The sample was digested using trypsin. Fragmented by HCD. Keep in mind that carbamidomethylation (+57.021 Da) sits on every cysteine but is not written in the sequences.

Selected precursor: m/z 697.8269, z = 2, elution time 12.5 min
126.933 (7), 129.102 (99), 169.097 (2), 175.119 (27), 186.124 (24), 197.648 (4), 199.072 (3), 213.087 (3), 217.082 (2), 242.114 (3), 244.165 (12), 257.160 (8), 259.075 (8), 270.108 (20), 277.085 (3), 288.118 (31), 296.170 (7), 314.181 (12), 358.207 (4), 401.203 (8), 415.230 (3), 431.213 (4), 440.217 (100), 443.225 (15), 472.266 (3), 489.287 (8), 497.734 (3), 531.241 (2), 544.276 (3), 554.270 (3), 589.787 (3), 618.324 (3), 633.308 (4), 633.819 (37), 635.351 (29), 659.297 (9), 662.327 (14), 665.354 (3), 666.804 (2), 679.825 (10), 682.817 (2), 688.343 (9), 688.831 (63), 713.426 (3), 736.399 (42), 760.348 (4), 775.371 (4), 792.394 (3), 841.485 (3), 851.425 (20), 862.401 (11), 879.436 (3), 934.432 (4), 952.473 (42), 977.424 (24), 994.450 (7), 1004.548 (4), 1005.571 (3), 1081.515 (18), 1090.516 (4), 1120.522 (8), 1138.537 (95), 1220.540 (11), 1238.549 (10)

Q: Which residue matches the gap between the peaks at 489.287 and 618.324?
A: Delta = 129.037; match: glutamate (E) (residue mass 129.043).

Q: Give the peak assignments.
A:
440.217: y8 2+
688.831: precursor-H2O 2+
288.118: b3
175.119: y1
977.424: y9-NH3
270.108: b3-H2O
862.401: y8-NH3
1220.540: b12
688.343: y6-NH3
489.287: y4
401.203: b4
994.450: y9
775.371: y7-NH3
1090.516: y10-NH3
633.308: y12 2+
431.213: y8-H2O 2+
589.787: y11 2+
199.072: b2-H2O
472.266: y4-NH3
792.394: y7
554.270: y10 2+
879.436: y8
497.734: y9 2+
618.324: y5
217.082: b2

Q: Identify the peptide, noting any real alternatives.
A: {"[Acetyl]-SSALDSSSETGRR": "99%"}
Looks chimeric with: AGKGETDTPYSLR (2+), giving b3 257.160, b4 314.181, b5 443.225, b6 544.276, y5 635.351, b7 659.297, y6 736.399, b8 760.348, y7 851.425, y8 952.473, y9 1081.515, y10 1138.537